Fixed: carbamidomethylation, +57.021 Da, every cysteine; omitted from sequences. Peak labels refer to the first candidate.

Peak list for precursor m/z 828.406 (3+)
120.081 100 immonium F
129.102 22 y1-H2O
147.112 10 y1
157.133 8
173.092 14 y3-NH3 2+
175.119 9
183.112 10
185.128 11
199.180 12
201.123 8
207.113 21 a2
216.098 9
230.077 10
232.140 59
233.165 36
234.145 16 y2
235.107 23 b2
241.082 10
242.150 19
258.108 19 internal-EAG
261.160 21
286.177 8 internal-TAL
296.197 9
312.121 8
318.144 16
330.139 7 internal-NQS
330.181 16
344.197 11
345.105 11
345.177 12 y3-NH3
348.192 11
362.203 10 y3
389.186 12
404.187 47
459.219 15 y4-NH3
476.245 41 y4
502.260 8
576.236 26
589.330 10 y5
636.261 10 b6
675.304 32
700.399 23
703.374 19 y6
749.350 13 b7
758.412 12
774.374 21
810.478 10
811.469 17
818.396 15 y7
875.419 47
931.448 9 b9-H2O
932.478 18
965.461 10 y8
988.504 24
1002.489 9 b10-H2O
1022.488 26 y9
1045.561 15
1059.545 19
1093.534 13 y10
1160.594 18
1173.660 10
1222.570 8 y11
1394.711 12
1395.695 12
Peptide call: FSSQGEIVTALQEAGFDNINQSK
P(correct): 99%
Calculated monoisotopic mass: 2482.1976 Da | Cleavages seen: 14 of 22 | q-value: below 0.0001 | Protein: Arginine repressor (argR, B4F2A0) | Protein's organism: Proteus mirabilis | Neutral mass: 2482.196 Da | Residues whose order the peaks leave open: F1-S2, S3-E6, V8-Q12

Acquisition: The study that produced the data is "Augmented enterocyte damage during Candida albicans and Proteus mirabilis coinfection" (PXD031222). Species listed for the study: Candida albicans and Proteus mirabilis HI4320. Conditions of this sample: strain: HI4320; medium: KBM cell culture medium; treatment: none (unconditioned medium); time: 5 h. Proteolysis: trypsin. What were the spectra measured on? Q Exactive HF.